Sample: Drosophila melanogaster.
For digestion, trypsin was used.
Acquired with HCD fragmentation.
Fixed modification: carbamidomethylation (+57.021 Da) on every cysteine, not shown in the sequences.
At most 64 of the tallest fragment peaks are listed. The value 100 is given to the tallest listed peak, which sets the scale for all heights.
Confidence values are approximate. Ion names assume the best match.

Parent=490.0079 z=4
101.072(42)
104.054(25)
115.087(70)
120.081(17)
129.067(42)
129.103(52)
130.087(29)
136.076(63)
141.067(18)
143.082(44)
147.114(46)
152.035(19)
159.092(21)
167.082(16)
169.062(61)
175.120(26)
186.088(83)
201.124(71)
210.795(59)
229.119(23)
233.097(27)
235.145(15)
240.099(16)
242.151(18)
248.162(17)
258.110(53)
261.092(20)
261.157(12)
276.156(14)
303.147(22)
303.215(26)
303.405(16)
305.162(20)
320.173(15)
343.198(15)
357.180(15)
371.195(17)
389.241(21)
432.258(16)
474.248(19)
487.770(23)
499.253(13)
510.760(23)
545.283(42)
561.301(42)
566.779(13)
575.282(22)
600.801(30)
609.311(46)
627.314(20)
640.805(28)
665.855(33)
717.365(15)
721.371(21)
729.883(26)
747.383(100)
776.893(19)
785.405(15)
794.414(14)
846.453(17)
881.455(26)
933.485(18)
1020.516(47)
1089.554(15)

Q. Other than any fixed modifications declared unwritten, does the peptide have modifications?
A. Yes, it is modified: deamidation on N9.

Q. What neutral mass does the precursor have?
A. Subtract 1.00728 from the m/z and multiply the result by 4: 1956.002 Da.

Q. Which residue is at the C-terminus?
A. Lysine, K.

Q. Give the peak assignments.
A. immonium Q = 101.072; a2 = 115.087; y1-H2O = 129.103; y1-NH3 = 130.087; b2 = 143.082; y1 = 147.114; b3-H2O = 240.099; b3 = 258.110; y2 = 276.156; a4 = 343.198; int. DLQ = 357.180; b4 = 371.195; y3 = 389.241; y8²⁺ = 487.770; b5 = 499.253; y9²⁺ = 545.283; y10-NH3²⁺ = 600.801; y10²⁺ = 609.311; b6 = 627.314; y11²⁺ = 665.855; y12-NH3²⁺ = 721.371; y12²⁺ = 729.883; y13-NH3²⁺ = 785.405; y9 = 1089.554

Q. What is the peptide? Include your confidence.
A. AADLQQLQN[+0.9840]GRKEDLEK, 98%

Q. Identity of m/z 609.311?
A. mz=609.311; ion=y10²⁺; description=the last 10 residues (QNGRKEDLEK), charge 2+

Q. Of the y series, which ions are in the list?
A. y1, y2, y3, y8, y9, y10, y11 and y12.